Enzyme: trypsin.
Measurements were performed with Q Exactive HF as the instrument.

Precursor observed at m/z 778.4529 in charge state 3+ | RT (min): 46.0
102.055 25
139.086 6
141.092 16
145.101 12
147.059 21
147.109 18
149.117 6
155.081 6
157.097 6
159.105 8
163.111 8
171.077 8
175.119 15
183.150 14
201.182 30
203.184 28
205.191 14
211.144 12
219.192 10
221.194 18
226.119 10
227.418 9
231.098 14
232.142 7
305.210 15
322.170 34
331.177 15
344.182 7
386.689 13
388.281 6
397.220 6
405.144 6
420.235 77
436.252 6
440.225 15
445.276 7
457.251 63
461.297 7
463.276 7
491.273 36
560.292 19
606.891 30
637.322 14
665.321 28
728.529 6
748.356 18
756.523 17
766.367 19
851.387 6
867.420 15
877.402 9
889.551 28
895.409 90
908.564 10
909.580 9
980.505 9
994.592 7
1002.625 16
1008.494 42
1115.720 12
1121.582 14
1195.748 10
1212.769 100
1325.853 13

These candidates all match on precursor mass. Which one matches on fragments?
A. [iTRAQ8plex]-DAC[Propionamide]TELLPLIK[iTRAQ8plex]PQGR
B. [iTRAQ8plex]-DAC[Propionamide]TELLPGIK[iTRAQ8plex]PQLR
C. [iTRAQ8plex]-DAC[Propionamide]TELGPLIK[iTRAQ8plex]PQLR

Option: A; peptide: [iTRAQ8plex]-DAC[Propionamide]TELLPLIK[iTRAQ8plex]PQGR.

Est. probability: 0.90
Marked peaks:
ion	m/z
E immonium	102.055
y1	175.119
int(LP-CO)	183.150
int(LP)	211.144
int(PQ)	226.119
int(TE)	231.098
y2	232.142
cleaved tag	305.210
int(TEL)	344.182
int(C[Propionamide]TE)	405.144
b1	420.235
y4-NH3	440.225
y5^2+	445.276
y4	457.251
a2	463.276
b2	491.273
y8^2+	606.891
a3	637.322
b3	665.321
b4-H2O	748.356
int(PLIK[iTRAQ8plex])	756.523
b4	766.367
a5	867.420
b5-H2O	877.402
y5	889.551
b5	895.409
a6	980.505
y6	1002.625
b6	1008.494
y7	1115.720
b7	1121.582
y8-NH3	1195.748
y8	1212.769
y9	1325.853